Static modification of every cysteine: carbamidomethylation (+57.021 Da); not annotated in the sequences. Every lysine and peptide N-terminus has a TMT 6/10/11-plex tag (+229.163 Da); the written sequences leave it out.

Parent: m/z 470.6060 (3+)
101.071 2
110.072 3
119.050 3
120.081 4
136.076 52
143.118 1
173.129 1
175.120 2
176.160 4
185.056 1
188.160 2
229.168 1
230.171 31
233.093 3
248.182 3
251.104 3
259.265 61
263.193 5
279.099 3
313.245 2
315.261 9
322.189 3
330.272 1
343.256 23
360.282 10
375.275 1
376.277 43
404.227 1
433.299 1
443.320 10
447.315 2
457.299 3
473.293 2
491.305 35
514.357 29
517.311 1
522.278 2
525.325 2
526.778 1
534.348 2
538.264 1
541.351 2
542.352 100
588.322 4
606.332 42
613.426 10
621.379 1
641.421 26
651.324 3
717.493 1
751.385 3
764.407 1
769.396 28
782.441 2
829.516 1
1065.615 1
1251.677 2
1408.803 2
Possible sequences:
  IQAVYDDK (confidence 0.99)
Modifications: only the fixed ones
Chemical formula: C58[13C]8H106N12[15N]2O19
Calculated mass: 1408.7968 Da
Explained intensity: 76%
Backbone bonds with an ion: 6 of 7
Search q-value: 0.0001
Protein: Probable inactive metalloprotease YmfF (ymfF, O31764)
Species: Bacillus subtilis
Neutral mass: 1408.796 Da
Marked peaks:
101.071 2 imm. Q
110.072 3 ?
119.050 3 ?
120.081 4 ?
136.076 52 imm. Y
143.118 1 ?
173.129 1 ?
175.120 2 ?
176.160 4 ?
185.056 1 ?
188.160 2 ?
229.168 1 ?
230.171 31 whole tag
233.093 3 ?
248.182 3 ?
251.104 3 internal YD-CO
259.265 61 ?
263.193 5 ?
279.099 3 internal YD
313.245 2 ?
315.261 9 a1
322.189 3 ?
330.272 1 ?
343.256 23 b1
360.282 10 ?
375.275 1 ?
376.277 43 y1
404.227 1 ?
433.299 1 ?
443.320 10 a2
447.315 2 ?
457.299 3 ?
473.293 2 y2-H2O
491.305 35 y2
514.357 29 a3
517.311 1 ?
522.278 2 ?
525.325 2 b3-NH3
526.778 1 ?
534.348 2 ?
538.264 1 ?
541.351 2 ?
542.352 100 b3
588.322 4 y3-H2O
606.332 42 y3
613.426 10 a4
621.379 1 ?
641.421 26 b4
651.324 3 ?
717.493 1 ?
751.385 3 y4-H2O
764.407 1 ?
769.396 28 y4
782.441 2 ?
829.516 1 ?
1065.615 1 ?
1251.677 2 ?
1408.803 2 ?

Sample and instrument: Sample organism: Bacillus subtilis PY79. Proteolytic enzyme: trypsin. Mass spectrometer: Orbitrap Fusion.